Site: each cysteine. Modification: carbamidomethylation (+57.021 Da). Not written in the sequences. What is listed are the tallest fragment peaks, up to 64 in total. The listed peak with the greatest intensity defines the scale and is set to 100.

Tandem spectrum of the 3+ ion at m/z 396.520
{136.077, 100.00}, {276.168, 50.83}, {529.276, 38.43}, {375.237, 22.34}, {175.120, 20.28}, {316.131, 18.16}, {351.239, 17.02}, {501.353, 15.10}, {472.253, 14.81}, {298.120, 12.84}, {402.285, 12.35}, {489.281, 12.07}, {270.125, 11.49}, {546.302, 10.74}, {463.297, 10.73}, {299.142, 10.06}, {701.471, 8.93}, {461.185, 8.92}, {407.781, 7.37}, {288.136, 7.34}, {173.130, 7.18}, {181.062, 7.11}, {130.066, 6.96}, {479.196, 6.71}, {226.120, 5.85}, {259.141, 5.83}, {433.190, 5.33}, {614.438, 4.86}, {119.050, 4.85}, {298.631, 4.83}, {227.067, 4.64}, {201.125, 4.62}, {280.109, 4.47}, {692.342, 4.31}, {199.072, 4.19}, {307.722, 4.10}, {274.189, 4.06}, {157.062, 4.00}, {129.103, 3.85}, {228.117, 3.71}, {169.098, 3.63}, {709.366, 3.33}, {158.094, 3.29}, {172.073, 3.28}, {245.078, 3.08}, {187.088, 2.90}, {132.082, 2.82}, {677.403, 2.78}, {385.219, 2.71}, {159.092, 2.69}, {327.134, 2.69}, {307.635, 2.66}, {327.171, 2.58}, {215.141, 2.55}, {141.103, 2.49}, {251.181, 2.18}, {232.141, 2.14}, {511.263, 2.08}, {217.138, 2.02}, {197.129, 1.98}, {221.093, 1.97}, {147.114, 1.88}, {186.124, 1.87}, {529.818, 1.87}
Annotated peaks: 175.120 = y1, 276.168 = y2, 375.237 = y3, 489.281 = y4, 546.302 = y5, 709.366 = y6, 316.131 = b2, 479.196 = b3, 158.094 = y1-NH3, 259.141 = y2-NH3, 472.253 = y4-NH3, 529.276 = y5-NH3, 692.342 = y6-NH3, 298.120 = b2-H2O, 461.185 = b3-H2O, 288.136 = a2, 172.073 = int. GN, 173.130 = int. VT-CO, 201.125 = int. VT, 221.093 = int. YG, 299.142 = int. YY-CO, 327.134 = int. YY, 136.077 = imm Y, 159.092 = imm W
Sequence: EWYYGNVTR
Confidence: 90%
Mods: none; Calculated mass: 1186.5407 Da; Protein: Cytoplasmic protein NCK2 (NCK2, O43639); Residues: 284-292; Species: Homo sapiens

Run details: The sample comes from Homo sapiens. Digestion enzyme: trypsin. MS2 fragmentation method: HCD.